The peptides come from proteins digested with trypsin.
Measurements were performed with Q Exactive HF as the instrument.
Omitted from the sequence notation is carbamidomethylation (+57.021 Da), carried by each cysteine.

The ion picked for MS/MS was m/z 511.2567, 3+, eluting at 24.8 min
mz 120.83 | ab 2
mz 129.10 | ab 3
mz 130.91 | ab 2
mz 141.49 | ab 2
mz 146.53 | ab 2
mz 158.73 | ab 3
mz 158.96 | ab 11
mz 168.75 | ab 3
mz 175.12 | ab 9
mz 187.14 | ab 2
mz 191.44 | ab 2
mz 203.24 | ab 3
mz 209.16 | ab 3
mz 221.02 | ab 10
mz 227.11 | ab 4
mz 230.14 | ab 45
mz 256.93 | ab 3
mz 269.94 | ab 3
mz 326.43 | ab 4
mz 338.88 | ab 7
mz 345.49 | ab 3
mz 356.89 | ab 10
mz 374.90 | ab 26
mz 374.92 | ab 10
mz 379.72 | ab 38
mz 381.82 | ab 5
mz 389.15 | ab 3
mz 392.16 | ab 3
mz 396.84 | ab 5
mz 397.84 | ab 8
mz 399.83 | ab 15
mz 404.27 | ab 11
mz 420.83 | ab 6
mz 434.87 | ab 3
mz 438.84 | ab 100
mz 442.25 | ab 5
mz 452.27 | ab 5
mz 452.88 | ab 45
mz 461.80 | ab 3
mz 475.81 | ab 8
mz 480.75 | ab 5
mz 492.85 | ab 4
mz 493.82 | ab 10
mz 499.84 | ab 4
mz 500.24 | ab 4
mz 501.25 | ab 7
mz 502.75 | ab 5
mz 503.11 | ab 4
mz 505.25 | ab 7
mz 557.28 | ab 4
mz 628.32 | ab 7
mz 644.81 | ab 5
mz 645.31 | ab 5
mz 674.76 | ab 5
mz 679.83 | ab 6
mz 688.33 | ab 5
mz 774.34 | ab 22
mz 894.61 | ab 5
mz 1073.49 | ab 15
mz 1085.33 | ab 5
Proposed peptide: SRQEASDLADQRR
Reliability: very high, 99%
Mods: none | Elemental formula: C59H102N24O24 | Precursor mass error: -1.0 ppm | Residues whose order the peaks leave open: S1-R2, Q3-A5, S6-D7, L8-D10, Q11-R12
Explained peaks:
y1: 175.12
b2-NH3: 227.11
y3(2+): 230.14
y6(2+): 379.72
y3-NH3: 442.25
y8(2+): 480.75
p-H2O(3+): 505.25
y4-NH3: 557.28
y5-NH3: 628.32
y11(2+): 644.81
y11(2+) M+1: 645.31
b7: 774.34
b10: 1073.49